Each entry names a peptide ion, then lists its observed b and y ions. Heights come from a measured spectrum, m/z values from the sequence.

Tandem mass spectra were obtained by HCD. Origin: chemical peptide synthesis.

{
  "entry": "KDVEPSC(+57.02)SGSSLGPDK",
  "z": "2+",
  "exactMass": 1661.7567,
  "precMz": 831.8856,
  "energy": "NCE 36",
  "mz": [147.113,244.129,262.140,343.198,359.193,416.214,472.240,529.298,596.269,616.330,703.362,760.384,816.356,847.416,1007.446,1094.478,1134.473,1191.531,1304.579,1320.574,1419.642,1534.669],
  "intensity": [10.0,32.0,7.0,21.0,29.0,64.0,23.0,20.0,9.0,21.0,8.0,15.0,3.0,20.0,16.0,19.0,2.0,100.0,2.0,8.0,6.0,3.0],
  "label": ["y1","b2","y2","b3","y3","y4","b4","y5","y12++","y6","y7","y8","b7","y9","y10","y11","b11","y12","b13","y13","y14","y15"]
}

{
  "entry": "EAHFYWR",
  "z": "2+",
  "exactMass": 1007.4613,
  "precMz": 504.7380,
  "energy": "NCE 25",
  "mz": [175.119,201.087,338.146,361.198,404.698,440.217,485.214,524.262,648.278,671.330,808.389],
  "intensity": [6.0,1.0,17.0,8.0,100.0,18.0,4.0,28.0,2.0,45.0,8.0],
  "label": ["y1","b2","b3","y2","y5++","y6++","b4","y3","b5","y4","y5"]
}

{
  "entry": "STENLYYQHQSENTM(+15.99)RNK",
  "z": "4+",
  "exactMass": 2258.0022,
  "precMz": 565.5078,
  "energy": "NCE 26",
  "mz": [189.087,318.130,390.195,420.863,432.173,517.904,545.257,562.262,572.258,609.953,630.791,647.967,690.981,694.820,724.664,776.352,857.884,914.426,971.447],
  "intensity": [35.3,2.9,1.5,1.5,2.9,25.0,10.3,5.9,69.1,29.4,11.8,57.4,100.0,10.3,11.8,36.8,38.2,8.8,4.4],
  "label": ["b2","b3","y6++","y10+++","b4","y12+++","b5","y9++","y13+++","y14+++","y10++","y15+++","y16+++","y11++","y17+++","y12++","y13++","y14++","y15++"]
}

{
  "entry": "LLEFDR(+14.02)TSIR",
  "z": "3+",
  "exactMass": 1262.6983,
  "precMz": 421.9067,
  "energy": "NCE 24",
  "mz": [175.119,227.175,323.703,381.217,454.751,519.272,575.814],
  "intensity": [2.0,6.0,3.0,1.0,11.0,100.0,50.0],
  "label": ["y1","b2","y5++","y6++","y7++","y8++","y9++"]
}

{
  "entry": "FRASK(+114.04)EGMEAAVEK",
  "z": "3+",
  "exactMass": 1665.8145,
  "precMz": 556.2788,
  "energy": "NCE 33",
  "mz": [147.113,259.153,276.155,304.177,352.696,375.224,417.217,445.728,446.261,462.246,517.298,575.769,611.288,646.341,646.811,704.384,777.381,833.426,834.403,890.448,963.445],
  "intensity": [50.0,5.0,48.0,18.0,5.0,44.0,17.0,11.0,36.0,42.0,69.0,8.0,10.0,100.0,8.0,19.0,43.0,29.0,89.0,17.0,24.0],
  "label": ["y1","y5++","y2","b2","b5++","y3","b6++","b7++","y4","b4","y5","b9++","b10++","y6","y11++","b5","y7","b6","y8","b7","y9"]
}

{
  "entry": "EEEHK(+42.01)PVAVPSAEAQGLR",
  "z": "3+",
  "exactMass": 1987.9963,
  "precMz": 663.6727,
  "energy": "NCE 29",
  "mz": [175.119,345.224,396.680,446.214,464.746,481.733,514.280,544.320,673.363,695.299,744.400,792.352,831.432,891.421,928.485,930.484,962.458,1027.553,1061.526],
  "intensity": [2.0,3.0,2.0,12.0,80.0,14.0,3.0,12.0,10.0,31.0,16.0,2.0,25.0,10.0,100.0,2.0,34.0,5.0,25.0],
  "label": ["y1","y3","b6++","b7++","y9++","b8++","y10++","y5","y6","b5","y7","b6","y8","b7","y9","y17++","b8","y10","b9"]
}

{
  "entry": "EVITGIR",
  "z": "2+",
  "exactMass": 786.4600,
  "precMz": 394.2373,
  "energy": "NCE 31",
  "mz": [175.119,223.640,229.118,288.203,345.224,446.272,559.356,658.425],
  "intensity": [17.0,1.0,10.0,3.0,38.0,100.0,72.0,3.0],
  "label": ["y1","y4++","b2","y2","y3","y4","y5","y6"]
}